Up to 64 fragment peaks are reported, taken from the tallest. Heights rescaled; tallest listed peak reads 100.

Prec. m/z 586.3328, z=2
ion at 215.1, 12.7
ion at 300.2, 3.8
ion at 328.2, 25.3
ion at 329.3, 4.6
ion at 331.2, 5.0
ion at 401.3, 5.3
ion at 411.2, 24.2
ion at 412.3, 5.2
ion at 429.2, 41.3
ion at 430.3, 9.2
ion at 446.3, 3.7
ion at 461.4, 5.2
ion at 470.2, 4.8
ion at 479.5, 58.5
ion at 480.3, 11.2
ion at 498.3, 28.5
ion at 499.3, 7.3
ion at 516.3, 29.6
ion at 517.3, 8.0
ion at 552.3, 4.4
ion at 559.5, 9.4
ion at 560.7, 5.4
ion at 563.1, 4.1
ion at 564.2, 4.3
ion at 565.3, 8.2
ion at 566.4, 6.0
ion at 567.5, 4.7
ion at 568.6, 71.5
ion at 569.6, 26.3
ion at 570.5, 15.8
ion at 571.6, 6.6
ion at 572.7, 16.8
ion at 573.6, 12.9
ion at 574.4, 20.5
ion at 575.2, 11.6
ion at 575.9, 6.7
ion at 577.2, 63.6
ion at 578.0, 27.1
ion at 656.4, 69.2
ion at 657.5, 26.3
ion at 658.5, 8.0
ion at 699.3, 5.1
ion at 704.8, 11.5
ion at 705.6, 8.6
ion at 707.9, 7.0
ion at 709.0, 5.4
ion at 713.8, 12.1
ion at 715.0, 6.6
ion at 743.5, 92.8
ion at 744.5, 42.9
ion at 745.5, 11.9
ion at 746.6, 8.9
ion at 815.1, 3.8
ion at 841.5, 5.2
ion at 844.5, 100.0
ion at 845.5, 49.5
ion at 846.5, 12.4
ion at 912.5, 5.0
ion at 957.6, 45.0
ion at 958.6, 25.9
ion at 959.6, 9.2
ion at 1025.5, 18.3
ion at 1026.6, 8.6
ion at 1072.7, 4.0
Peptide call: VDITSPLDALK
Match confidence: firm, 99%
Could also be: -
Modifications: none; Elemental formula: C52H90N12O18; Error: +1.2 ppm; Cleavages seen: 9 of 10; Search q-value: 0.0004; Precursor neutral mass: 1170.651 Da
Interpreted peaks:
215.1,b2
300.2,a3
328.2,b3
331.2,y3
401.3,a4
411.2,b4-H2O
412.3,b4-H2O M+1
429.2,b4
430.3,b4 M+1
446.3,y4
479.5,y9(2+)
498.3,b5-H2O
499.3,b5-H2O M+1
516.3,b5
517.3,b5 M+1
577.2,prec-H2O(2+)
656.4,y6
657.5,y6 M+1
743.5,y7
744.5,y7 M+1
841.5,b8
844.5,y8
845.5,y8 M+1
912.5,b9
957.6,y9
958.6,y9 M+1
1025.5,b10
1026.6,b10 M+1
1072.7,y10

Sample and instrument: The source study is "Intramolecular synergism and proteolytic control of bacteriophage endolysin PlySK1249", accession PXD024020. Species in the dataset: Streptococcus agalactiae FSL S3-026 and Streptococcus dysgalactiae subsp. equisimilis SK1249. Digestion enzyme: trypsin. Fragment masses are of low resolution, good to about 0.5 m/z.